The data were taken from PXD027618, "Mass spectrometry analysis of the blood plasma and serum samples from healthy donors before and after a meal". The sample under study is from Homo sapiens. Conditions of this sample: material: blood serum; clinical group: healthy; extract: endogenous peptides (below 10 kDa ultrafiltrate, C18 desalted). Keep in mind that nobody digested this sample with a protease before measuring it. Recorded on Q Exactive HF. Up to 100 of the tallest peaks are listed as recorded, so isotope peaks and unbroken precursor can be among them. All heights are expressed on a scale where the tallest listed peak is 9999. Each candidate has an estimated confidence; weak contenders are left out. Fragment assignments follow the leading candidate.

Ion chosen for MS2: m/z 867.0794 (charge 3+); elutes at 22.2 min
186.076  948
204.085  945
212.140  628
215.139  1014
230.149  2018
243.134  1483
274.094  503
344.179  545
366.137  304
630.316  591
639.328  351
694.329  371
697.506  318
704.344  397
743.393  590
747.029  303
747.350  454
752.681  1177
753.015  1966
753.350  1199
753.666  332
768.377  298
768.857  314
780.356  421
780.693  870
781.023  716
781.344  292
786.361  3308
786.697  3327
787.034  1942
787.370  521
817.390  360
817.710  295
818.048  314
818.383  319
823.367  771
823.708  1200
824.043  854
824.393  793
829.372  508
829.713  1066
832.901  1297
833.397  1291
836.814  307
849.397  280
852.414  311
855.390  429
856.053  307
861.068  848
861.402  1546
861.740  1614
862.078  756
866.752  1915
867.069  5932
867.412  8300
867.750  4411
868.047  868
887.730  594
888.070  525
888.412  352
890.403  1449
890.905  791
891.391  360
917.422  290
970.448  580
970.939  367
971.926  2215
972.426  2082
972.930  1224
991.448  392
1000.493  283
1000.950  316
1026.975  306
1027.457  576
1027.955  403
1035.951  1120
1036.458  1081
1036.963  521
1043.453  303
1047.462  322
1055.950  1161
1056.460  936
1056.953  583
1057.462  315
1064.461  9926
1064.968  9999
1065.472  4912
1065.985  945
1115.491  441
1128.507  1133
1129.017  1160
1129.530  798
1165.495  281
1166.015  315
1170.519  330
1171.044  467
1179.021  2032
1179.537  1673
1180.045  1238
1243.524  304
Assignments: internal-TK-H2O 212.140, a2 215.139, internal-TK 230.149, b2 243.134, b3 344.179, y10-H2O^2 630.316, y10^2 639.328, y18^3 752.681, y18^3 M+1 753.015, y18^3 M+2 753.350, y12^2 768.377, y19^3 786.361, y19^3 M+1 786.697, y19^3 M+2 787.034, y19^3 M+3 787.370, y13-NH3^2 824.393, y13^2 832.901, y13^2 M+1 833.397, precursor-H2O^3 861.068, precursor-NH3^3 861.402, precursor-NH3^3 M+1 861.740, precursor-NH3^3 M+2 862.078, precursor^3 867.069, y14^2 890.403, y14^2 M+1 890.905, b8-H2O 917.422, y15^2 971.926, y15^2 M+1 972.426, y15^2 M+2 972.930, y16-H2O^2 1026.975, y16-NH3^2 1027.457, y16-NH3^2 M+1 1027.955, y16^2 1035.951, y16^2 M+1 1036.458, y16^2 M+2 1036.963, b9-NH3 1047.462, y17-NH3^2 1055.950, y17-NH3^2 M+1 1056.460, y17-NH3^2 M+2 1056.953, y17-NH3^2 M+3 1057.462, y17^2 1064.461, y17^2 M+1 1064.968, y17^2 M+2 1065.472, y18^2 1128.507, y18^2 M+1 1129.017, y19-NH3^2 1170.519, y19^2 1179.021
Putative IDs:
#1 IETKGQYDEEEMTMQQAKRRQ (confidence 99%)
Chemical formula: C106H175N33O39S2; Theoretical neutral mass: 2598.2166 Da; Backbone bonds with an ion: 9 of 20; Source protein: Desmoglein-3 (DSG3, P32926); Location: 27-47; Protein's organism: Homo sapiens; Residues the ladder does not order: I1-E2, M12-Q21